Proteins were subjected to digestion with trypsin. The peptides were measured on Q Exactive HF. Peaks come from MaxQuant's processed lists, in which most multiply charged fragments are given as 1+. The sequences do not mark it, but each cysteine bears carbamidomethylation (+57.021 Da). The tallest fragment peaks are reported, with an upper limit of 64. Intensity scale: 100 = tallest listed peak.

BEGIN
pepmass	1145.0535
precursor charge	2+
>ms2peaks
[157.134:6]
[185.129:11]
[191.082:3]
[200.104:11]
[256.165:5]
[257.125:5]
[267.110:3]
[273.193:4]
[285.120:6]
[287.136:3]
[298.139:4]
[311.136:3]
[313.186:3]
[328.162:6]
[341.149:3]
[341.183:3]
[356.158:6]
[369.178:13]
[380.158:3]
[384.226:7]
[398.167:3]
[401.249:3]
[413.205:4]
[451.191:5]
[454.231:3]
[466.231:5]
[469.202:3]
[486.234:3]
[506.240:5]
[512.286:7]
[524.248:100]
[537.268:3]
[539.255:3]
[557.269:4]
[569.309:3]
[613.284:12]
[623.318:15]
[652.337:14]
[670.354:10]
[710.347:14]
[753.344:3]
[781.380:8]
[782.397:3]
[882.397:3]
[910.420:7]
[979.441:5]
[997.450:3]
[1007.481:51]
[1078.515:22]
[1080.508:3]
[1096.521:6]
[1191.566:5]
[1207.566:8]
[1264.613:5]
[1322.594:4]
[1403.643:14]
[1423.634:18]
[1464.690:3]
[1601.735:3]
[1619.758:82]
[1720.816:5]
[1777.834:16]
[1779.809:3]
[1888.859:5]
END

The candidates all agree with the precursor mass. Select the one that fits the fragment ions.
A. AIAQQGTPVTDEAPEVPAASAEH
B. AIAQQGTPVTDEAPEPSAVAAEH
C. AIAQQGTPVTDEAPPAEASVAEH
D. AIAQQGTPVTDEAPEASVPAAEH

D: AIAQQGTPVTDEAPEASVPAAEH. Ion types: b and y; matched: 18 for A, 18 for B, 18 for C and 21 for D.

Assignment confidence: 0.99
Ions assigned: y2 285.120 | y3 356.158 | y5 524.248 | y6 623.318 | y7 710.347 | y8 781.380 | y9 910.420 | y10 1007.481 | y11 1078.515 | y12 1207.566 | y13 1322.594 | y14 1423.634 | y16 1619.758 | y17 1720.816 | y18 1777.834 | b2 185.129 | b3 256.165 | b4 384.226 | b5 512.286 | b6 569.309 | b7 670.354 | y2-H2O 267.110 | y5-H2O 506.240 | y16-H2O 1601.735 | y19-NH3 1888.859 | b7-H2O 652.337 | b13-H2O 1264.613 | a2 157.134 | int. AQ 200.104 | int. QQ 257.125 | int. QGT 287.136 | int. EAP 298.139 | int. IAQ 313.186 | int. AQQ 328.162 | int. APEA 369.178 | int. PVTD 413.205 | int. PVTDEA 613.284